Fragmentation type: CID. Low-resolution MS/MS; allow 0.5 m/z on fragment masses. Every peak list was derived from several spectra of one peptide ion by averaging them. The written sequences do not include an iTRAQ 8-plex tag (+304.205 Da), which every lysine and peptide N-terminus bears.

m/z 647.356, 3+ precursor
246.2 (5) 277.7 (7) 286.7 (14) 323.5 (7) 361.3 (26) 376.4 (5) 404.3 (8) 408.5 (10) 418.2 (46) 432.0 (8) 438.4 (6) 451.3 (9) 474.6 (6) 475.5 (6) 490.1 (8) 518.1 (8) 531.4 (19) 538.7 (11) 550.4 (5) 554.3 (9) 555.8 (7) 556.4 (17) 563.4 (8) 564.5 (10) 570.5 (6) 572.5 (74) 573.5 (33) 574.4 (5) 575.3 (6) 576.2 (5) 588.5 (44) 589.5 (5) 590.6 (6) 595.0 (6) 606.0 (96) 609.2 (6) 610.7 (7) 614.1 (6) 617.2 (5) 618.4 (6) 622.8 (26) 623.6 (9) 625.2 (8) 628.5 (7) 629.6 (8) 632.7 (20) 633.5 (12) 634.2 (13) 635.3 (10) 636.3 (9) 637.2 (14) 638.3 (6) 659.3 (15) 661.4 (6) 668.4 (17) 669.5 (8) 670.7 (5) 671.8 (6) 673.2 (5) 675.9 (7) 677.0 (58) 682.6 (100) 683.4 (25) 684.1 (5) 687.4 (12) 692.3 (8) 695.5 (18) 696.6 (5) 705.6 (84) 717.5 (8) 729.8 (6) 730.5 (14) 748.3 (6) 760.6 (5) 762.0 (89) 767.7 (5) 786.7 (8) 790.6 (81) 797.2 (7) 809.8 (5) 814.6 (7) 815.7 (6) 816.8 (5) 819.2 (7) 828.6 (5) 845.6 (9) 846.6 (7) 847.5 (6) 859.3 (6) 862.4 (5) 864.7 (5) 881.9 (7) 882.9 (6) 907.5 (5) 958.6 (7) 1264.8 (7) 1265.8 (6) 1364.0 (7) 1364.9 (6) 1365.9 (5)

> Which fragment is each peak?
y3 (361.3), b1 (376.4), y4 (418.2), y5 (531.4), b7(2+) (556.4), b3-18 (572.5), b3-18 isotope (573.5), y6 (588.5), y6 isotope (589.5), b3 (590.6), b8(2+) (606.0), y7 (659.3), y13(2+) (675.9), b10(2+) (677.0), b4 (687.4), b11(2+) (705.6), y8 (730.5), b12(2+) (762.0), b13(2+) (790.6)

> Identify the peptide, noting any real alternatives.
ATLPNFYVAAGIGGER
Reliability: 99%

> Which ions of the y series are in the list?
y3, y4, y5, y6, y7, y8 and y13.

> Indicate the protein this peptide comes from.
Monodehydroascorbate reductase 2 (MDAR2, Q93WJ8), residues 62 to 77.

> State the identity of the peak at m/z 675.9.
The signal at m/z 675.9 corresponds to y13(2+), namely the last 13 residues (PNFYVAAGIGGER), charge 2+.

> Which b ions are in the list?
b1, b3, b4, b7, b8, b10, b11, b12 and b13.